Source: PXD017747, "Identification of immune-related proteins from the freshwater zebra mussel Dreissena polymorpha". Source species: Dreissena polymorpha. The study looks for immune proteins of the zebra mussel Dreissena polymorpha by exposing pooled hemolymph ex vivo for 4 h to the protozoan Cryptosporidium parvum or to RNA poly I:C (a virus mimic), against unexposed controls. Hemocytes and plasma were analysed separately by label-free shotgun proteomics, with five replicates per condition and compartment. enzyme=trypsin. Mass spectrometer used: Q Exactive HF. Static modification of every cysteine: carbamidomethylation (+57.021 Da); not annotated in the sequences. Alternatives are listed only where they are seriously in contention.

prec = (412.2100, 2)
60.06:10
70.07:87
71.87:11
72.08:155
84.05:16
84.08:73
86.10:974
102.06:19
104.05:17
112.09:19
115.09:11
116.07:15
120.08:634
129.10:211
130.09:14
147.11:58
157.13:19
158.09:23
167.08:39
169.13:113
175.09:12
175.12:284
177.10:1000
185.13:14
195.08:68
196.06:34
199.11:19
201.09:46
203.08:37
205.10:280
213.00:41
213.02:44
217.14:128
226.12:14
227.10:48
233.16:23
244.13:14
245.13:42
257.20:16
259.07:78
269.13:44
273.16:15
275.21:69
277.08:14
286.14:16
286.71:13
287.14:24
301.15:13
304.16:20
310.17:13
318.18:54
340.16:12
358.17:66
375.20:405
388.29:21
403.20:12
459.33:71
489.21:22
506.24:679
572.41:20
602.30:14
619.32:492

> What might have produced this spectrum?
GFLMAER (95%)

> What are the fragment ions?
m/z 177.10: a2
m/z 86.10: imm(L/I)
m/z 506.24: y4
m/z 120.08: imm(F)
m/z 619.32: y5
m/z 375.20: y3
m/z 175.12: y1
m/z 205.10: b2
m/z 217.14: int(LM-CO)
m/z 358.17: y3-NH3
m/z 318.18: b3
m/z 201.09: int(AE)
m/z 245.13: int(LM)
m/z 203.08: int(MA)
m/z 287.14: y2-NH3
m/z 158.09: y1-NH3
m/z 489.21: y4-NH3
m/z 304.16: y2
m/z 112.09: imm(R-NH3)
m/z 102.06: imm(E)
m/z 104.05: imm(M)
m/z 84.05: imm(E-H2O)
m/z 602.30: y5-NH3
m/z 310.17: y5++
m/z 403.20: parent-H2O++